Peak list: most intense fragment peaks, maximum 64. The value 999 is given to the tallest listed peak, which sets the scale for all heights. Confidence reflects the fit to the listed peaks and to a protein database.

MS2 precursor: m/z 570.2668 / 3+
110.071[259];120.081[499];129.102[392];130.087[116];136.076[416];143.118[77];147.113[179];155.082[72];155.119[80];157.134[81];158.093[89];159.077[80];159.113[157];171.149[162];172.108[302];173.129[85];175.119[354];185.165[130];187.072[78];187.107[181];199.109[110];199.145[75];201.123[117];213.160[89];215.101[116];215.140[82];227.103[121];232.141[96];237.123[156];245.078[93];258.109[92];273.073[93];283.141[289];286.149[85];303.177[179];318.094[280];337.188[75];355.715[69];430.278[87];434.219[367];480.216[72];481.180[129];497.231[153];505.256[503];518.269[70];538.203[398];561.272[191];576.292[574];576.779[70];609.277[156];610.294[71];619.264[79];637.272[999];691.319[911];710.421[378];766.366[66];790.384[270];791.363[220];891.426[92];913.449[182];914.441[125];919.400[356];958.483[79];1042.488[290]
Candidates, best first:
- (+42.01)-DWHGVPGQVDAAMAGR - very likely
Modified residues: acetylation on the N-terminus; Share of listed intensity explained: 52%; Cleavages seen: 11 of 15; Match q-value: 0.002; Source protein: Vitronectin (VTN, P04004); Location: 338-353; Organism: Homo sapiens; Neutral mass: 1707.779 Da; Order not fixed by the main ion series: D1-H3, P6-Q8
Peak assignments: 110.071 is imm. H, 155.082 is int. PG, 158.093 is y1-NH3, 159.077 is int. DA-CO, 175.119 is y1, 187.072 is int. DA, 187.107 is int. VD-CO, 215.101 is int. VD, 232.141 is y2, 258.109 is int. DAA, 283.141 is int. PGQ, 286.149 is y3-NH3, 303.177 is y3, 434.219 is y4, 481.180 is b3, 505.256 is y5, 538.203 is b4, 576.292 is y6, 609.277 is a5, 619.264 is b5-H2O, 637.272 is b5, 691.319 is y7, 790.384 is y8, 919.400 is b8

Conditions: Organism(s): Homo sapiens. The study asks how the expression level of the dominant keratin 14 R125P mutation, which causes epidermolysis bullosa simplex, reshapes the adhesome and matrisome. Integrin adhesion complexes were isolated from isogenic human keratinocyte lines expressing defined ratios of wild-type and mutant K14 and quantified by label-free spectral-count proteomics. Cells grown 72 h, crosslinked with DTBP, lysed in RIPA, cell bodies washed off, adhesion complexes scraped, acetone-precipitated, in-gel trypsin digested; nanoLC-MS/MS (UltiMate 3000, Q Exactive HF, 60 min gradient), Mascot/Scaffold spectral counting. Sample conditions: material: integrin adhesion complexes from keratinocytes; time: 72 h culture; extract: DTBP-crosslinked integrin adhesion complex isolation, in-gel trypsin digestion. Proteins were subjected to digestion with trypsin. Acquisition instrument: Q Exactive HF.